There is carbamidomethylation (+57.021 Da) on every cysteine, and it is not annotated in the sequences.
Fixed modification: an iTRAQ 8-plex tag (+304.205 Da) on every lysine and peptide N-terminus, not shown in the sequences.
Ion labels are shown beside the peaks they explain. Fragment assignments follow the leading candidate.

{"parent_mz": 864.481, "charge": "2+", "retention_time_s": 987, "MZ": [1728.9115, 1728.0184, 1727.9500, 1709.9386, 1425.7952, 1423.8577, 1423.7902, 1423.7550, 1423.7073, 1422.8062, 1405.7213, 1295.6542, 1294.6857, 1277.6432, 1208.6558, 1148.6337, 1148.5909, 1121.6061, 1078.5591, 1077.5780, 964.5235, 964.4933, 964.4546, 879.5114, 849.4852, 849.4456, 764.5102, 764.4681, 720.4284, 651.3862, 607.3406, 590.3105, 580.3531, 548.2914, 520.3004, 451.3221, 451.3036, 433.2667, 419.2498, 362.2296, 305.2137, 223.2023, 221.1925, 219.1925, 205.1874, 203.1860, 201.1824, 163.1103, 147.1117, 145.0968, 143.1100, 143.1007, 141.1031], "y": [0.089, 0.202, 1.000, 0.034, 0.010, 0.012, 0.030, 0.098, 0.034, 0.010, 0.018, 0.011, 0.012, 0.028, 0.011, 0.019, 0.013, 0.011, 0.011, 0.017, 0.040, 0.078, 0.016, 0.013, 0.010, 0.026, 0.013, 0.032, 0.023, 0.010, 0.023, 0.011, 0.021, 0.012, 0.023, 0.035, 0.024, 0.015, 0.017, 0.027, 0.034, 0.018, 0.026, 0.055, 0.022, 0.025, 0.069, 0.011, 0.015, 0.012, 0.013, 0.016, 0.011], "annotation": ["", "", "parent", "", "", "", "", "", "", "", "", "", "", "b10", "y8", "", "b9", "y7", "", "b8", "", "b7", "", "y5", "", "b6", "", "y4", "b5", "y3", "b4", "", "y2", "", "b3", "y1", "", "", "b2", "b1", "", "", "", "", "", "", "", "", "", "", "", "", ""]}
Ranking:
* GGTSIEDLAEK 0.99
Formula: C60[13C]14H126N18[15N]2O26 | Calculated mass: 1726.9563 Da | Cleavages seen: 10 of 10 | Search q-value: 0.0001 | Measured neutral mass: 1726.947 Da | Order not fixed by the main ion series: none

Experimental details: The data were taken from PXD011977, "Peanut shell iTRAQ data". The biological material was derived from Arachis hypogaea. Experimental condition: run type: fraction series; material: shell; extract: high-pH reversed-phase peptide fraction; itraq channels: mixed treatment conditions. The proteins had been digested by trypsin. Run on TripleTOF 5600.